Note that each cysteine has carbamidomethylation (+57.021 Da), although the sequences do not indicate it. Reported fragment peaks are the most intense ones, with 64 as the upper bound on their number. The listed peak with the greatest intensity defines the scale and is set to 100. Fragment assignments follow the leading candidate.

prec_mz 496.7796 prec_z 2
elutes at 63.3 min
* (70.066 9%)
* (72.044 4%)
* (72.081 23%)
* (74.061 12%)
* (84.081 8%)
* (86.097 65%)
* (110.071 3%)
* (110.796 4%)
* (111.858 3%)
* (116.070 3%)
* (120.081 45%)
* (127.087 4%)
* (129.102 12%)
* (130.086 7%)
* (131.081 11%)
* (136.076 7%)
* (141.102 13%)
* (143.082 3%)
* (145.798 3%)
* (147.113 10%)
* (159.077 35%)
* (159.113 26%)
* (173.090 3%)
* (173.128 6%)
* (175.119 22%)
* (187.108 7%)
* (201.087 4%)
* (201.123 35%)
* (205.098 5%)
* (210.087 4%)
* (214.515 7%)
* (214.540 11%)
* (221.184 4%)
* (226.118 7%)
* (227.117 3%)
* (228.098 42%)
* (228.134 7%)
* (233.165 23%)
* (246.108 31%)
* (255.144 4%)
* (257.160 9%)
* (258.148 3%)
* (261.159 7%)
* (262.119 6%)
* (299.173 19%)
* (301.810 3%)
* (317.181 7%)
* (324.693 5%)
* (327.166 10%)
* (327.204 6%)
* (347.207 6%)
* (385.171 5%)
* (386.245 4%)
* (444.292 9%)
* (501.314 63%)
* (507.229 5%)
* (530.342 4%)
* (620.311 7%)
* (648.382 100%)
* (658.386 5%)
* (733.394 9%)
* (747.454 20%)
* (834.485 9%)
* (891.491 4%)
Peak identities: 72.081 (V immonium), 74.061 (a(1)), 86.097 (L/I immonium), 120.081 (F immonium), 131.081 (a(2)), 159.077 (b(2)), 159.113 (internal-SV-28), 175.119 (y(1)), 187.108 (internal-SV), 205.098 (internal-FG), 228.098 (b(3)-18), 228.134 (internal-GGL), 246.108 (b(3)), 257.160 (y(2)-17), 262.119 (internal-FGG), 324.693 (y(6)^2+), 327.166 (b(4)-18), 327.204 (internal-GGLV), 444.292 (y(4)), 501.314 (y(5)), 648.382 (y(6)), 747.454 (y(7)), 834.485 (y(8))
Best candidate: TGSVFGGLVR
ID confidence: confident
Molecular formula: C44H73N13O13 | Share of listed intensity explained: 66% | Cleavages seen: 6 of 9

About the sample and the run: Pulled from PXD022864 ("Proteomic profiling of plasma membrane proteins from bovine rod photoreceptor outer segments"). The study's record names Bos taurus and Mus musculus. Sample details: material: retina serial section; section number: 6. The protein sample was treated with trypsin for digestion. Spectra from Q Exactive HF, fragmentation method HCD.